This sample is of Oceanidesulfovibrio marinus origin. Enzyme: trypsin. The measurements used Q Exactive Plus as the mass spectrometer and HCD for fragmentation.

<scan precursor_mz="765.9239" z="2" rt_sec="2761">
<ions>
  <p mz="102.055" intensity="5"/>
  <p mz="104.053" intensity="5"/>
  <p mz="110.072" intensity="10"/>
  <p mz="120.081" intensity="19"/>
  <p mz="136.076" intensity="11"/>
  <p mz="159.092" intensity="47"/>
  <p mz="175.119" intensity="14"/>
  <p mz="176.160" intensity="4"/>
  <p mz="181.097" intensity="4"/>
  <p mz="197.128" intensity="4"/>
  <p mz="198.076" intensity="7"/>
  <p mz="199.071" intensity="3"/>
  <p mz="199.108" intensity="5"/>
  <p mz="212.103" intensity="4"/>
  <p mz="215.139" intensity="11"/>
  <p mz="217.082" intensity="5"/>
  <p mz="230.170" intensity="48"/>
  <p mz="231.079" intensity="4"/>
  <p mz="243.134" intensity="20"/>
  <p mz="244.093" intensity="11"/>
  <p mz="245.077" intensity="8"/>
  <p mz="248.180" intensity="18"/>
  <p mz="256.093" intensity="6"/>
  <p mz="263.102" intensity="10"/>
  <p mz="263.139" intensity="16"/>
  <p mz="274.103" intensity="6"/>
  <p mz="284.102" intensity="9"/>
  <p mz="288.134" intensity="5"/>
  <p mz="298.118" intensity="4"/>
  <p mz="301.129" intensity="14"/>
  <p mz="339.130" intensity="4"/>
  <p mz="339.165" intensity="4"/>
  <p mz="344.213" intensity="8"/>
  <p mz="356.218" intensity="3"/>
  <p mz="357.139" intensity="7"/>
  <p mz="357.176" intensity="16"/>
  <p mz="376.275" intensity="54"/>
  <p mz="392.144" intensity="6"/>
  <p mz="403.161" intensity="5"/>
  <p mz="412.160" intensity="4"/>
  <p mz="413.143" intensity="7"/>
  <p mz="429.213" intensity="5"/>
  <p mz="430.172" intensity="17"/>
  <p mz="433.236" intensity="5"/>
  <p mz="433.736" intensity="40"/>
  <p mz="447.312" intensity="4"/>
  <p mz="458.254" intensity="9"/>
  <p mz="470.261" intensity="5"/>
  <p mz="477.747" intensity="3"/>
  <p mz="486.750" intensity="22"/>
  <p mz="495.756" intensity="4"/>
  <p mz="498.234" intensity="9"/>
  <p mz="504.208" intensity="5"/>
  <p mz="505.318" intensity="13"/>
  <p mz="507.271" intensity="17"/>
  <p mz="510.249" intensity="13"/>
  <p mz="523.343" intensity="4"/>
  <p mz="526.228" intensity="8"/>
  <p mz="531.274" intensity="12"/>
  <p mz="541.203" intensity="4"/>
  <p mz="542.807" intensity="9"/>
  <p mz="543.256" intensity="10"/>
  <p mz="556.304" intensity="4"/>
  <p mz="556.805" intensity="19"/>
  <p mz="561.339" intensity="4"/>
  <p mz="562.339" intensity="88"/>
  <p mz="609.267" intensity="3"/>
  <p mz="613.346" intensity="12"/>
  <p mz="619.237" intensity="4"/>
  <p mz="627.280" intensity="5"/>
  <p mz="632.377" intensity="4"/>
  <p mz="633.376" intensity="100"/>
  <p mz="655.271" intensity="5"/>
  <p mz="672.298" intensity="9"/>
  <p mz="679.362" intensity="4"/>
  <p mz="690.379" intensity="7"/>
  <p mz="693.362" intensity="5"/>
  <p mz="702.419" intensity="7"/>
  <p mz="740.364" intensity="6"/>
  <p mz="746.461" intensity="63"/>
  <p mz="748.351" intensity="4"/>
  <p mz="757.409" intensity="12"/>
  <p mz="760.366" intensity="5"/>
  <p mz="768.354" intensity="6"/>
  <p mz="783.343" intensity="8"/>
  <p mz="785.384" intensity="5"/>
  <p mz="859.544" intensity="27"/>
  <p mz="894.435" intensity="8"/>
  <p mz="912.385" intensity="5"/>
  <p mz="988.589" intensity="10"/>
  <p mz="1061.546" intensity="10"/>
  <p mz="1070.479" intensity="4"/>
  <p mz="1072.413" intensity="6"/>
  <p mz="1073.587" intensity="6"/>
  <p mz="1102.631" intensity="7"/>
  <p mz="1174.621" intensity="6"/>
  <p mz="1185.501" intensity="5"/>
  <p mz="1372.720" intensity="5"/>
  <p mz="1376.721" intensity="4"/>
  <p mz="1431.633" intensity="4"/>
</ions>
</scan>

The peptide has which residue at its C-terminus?
Lysine, symbol K.

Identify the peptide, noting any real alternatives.
LEWNELLAGEK[+229.1629]
Confidence in the match: 99%

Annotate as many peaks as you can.
376.275,y1
505.318,y2
562.339,y3
633.376,y4
746.461,y5
859.544,y6
988.589,y7
1102.631,y8
243.134,b2
429.213,b3
543.256,b4
672.298,b5
785.384,b6
526.228,b4-17
655.271,b5-17
768.354,b6-17
215.139,a2
757.409,parent-17^2+
244.093,int. NE
301.129,int. WN
339.165,int. NEL-18
356.218,int. ELL
357.176,int. NEL
412.160,int. EWN-18
430.172,int. EWN
470.261,int. NELL
102.055,imm E
159.092,imm W
230.170,whole tag

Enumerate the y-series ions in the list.
y1, y2, y3, y4, y5, y6, y7 and y8.

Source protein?
isocitrate dehydrogenase (NADP(+)) (E8L03_10170, A0ABX6NFC1), residues 39 to 49; number of other genes with the same peptide: 1.

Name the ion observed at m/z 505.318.
Peak m/z 505.318 -> y2: the last 2 residues (EK), charge 1+.

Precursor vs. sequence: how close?
We calculate m/z 765.9219, so the error is +2.6 ppm.